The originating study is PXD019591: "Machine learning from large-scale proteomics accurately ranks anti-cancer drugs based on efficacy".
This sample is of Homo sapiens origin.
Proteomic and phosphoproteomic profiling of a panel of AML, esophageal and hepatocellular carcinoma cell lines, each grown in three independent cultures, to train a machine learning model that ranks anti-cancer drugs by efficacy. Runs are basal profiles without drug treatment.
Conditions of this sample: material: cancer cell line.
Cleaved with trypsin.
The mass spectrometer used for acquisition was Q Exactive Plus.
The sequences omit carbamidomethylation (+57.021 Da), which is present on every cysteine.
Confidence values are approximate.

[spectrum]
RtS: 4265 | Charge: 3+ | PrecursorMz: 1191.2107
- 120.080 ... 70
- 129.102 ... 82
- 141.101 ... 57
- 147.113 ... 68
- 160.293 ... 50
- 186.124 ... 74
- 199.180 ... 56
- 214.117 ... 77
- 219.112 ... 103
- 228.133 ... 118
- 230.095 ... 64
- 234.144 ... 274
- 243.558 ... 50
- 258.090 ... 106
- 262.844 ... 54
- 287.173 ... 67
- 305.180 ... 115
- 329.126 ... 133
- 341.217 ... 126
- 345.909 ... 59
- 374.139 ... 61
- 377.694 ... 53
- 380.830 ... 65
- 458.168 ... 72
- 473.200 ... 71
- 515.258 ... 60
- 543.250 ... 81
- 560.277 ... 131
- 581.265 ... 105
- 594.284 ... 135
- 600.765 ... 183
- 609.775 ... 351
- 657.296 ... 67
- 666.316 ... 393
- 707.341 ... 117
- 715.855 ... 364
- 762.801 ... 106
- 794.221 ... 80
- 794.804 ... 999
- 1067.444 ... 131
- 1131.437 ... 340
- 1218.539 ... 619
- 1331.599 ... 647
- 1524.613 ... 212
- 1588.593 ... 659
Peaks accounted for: 120.080: imm(F) | 129.102: y1-H2O | 147.113: y1 | 219.112: b2 | 287.173: y3-H3PO4 | 329.126: internal PCA | 341.217: internal LIN | 374.139: internal PEM(+15.99) | 458.168: internal PCAE | 543.250: b5-NH3 | 560.277: b5 | 794.804: y13^2 | 1131.437: y9 | 1218.539: b11 | 1588.593: y13
Assignment: FALNNPEM(+15.99)VEGLVLINVNPCAEGWMDWAAS(+79.97)K
Certainty: low, 60%
Competing matches: n/a